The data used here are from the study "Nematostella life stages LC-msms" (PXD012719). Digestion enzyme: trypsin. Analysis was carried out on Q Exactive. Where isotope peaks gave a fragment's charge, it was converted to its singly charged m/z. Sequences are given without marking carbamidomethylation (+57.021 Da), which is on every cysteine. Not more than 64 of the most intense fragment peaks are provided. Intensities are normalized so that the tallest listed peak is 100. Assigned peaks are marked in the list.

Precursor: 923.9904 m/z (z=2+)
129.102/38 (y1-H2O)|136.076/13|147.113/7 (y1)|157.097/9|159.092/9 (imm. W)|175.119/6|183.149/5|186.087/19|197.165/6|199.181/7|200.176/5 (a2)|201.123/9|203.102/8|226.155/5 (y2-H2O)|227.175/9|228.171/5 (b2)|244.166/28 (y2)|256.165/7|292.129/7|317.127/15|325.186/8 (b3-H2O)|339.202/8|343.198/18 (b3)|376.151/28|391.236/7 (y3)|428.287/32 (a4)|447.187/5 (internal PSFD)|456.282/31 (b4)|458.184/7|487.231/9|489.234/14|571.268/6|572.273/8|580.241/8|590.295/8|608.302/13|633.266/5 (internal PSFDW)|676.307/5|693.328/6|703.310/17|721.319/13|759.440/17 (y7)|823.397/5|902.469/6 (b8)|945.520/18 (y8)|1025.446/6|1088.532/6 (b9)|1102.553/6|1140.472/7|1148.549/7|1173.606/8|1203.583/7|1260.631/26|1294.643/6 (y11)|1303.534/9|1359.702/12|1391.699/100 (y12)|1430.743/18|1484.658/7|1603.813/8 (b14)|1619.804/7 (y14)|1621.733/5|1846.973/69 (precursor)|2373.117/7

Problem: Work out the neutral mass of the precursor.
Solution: Applying (m/z − 1.00728) × 2 yields 1845.966 Da.

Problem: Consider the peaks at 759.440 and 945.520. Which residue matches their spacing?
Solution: The spacing comes out at 186.080. That corresponds to tryptophan (W), residue mass 186.079.

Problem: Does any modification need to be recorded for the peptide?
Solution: Nope.

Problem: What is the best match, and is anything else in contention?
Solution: KVDIPSFDWPVATFPK
Estimated probability: 99%

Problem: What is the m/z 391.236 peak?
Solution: The ion at m/z 391.236 is y3, corresponding to the last 3 residues (FPK), charge 1+.

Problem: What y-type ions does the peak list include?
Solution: y1, y2, y3, y7, y8, y11, y12 and y14.

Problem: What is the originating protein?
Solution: (S)-3-amino-2-methylpropionate transaminase (NEMVEDRAFT_v1g227385, A7SPT6), residues 190 to 205.